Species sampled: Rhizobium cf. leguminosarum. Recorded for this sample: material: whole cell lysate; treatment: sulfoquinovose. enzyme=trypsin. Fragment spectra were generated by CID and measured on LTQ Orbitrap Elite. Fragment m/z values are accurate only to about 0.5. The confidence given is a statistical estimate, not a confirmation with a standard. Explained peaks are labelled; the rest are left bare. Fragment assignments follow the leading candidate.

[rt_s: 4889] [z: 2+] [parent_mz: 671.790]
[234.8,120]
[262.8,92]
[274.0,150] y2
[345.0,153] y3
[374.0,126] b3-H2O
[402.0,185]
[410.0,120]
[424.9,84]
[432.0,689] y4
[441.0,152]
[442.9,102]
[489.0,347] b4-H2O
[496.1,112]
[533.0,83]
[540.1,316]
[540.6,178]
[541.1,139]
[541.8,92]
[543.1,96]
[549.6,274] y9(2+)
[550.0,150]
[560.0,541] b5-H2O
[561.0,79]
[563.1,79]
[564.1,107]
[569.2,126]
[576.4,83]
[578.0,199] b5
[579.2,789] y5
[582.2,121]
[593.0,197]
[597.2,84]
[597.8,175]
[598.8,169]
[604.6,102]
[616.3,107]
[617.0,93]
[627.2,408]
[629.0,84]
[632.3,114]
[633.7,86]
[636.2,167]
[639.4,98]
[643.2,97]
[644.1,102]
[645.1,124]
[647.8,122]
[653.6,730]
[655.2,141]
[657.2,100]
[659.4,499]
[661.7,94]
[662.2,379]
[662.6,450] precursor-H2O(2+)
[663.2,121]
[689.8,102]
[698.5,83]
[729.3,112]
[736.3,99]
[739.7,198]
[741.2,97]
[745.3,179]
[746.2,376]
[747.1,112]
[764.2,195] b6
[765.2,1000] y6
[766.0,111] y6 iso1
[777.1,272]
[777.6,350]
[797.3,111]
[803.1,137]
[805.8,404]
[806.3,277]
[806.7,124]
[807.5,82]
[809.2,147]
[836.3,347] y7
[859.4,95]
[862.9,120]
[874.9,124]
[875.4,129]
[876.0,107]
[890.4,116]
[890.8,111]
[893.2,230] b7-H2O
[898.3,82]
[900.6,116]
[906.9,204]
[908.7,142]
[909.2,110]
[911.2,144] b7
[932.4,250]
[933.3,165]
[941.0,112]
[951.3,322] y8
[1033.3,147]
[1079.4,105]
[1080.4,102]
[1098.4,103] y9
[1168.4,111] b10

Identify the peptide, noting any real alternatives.
EDFDAWM(+15.99)SAVR
Certainty: 99%